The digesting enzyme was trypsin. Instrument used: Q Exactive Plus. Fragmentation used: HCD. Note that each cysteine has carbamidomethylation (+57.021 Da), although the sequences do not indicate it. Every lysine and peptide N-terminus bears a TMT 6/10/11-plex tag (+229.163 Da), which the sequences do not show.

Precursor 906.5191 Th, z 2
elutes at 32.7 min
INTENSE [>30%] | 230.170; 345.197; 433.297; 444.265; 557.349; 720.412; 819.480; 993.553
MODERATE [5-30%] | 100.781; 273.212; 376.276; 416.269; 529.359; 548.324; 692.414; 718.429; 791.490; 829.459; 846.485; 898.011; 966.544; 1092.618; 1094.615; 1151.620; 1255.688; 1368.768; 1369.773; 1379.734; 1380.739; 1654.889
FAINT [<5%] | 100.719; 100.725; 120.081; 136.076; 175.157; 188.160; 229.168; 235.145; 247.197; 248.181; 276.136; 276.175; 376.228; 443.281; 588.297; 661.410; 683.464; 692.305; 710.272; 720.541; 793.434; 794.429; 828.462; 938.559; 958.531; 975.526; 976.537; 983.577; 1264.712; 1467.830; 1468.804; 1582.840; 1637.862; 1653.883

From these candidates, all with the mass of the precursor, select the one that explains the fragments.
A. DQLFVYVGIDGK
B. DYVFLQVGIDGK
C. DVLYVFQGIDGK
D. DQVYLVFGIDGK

C: DVLYVFQGIDGK. Matches (b and y ions) = 11 for A, 11 for B, 21 for C and 11 for D.

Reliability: 99%
Ion assignments: 120.08 immonium F; 136.08 immonium Y; 230.17 whole tag; 276.14 FQ internal; 345.20 b1; 376.28 y1; 416.27 a2; 433.30 y2; 444.27 b2; 529.36 a3; 548.32 y3; 557.35 b3; 661.41 y4; 692.41 a4; 718.43 y5; 720.41 b4; 791.49 a5; 819.48 b5; 829.46 y6-NH3; 846.49 y6; 898.01 precursor-NH3++; 938.56 a6; 966.54 b6; 976.54 y7-NH3; 993.55 y7; 1092.62 y8; 1094.62 b7; 1151.62 b8; 1255.69 y9; 1264.71 b9; 1368.77 y10; 1369.77 y10 isotope; 1379.73 b10; 1380.74 b10 isotope; 1467.83 y11